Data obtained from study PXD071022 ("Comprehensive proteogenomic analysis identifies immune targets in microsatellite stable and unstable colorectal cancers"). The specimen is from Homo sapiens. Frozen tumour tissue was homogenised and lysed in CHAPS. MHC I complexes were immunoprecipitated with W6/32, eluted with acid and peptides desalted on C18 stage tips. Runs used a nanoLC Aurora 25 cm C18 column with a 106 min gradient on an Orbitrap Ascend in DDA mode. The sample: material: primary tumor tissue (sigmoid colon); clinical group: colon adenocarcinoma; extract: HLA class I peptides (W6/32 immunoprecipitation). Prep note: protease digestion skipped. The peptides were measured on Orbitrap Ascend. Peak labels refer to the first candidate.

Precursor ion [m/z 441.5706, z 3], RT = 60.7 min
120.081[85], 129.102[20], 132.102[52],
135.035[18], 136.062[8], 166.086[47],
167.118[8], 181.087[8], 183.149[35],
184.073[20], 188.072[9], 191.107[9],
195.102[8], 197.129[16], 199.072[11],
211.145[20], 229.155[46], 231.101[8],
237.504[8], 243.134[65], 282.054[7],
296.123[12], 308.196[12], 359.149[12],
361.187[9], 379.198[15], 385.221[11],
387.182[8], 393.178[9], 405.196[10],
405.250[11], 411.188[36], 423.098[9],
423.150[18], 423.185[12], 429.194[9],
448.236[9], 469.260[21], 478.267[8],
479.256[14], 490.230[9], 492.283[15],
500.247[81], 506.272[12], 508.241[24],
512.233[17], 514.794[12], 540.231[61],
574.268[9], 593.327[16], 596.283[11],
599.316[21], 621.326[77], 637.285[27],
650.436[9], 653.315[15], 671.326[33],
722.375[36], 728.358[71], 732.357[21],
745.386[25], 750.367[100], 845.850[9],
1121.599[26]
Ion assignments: 166.086 y1 +F; 385.221 b3 +REV; 500.247 b4 +D; 599.316 b5 +V; 728.358 b6 +E; 478.267 b8^2+ +KV; 469.260 b8-18^2+; 120.081 imm(F)
Leading candidate: REVDVEKVTTF - 99%
Modifications: none; Theoretical neutral mass: 1321.6878 Da; Precursor error: +1.7 ppm; Intensity explained: 23%; Cleavages seen: 6 of 10; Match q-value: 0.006; From protein: Guanine nucleotide-binding protein subunit alpha-11 (GNA11, P29992); Protein positions: 114-124; Measured neutral mass: 1321.690 Da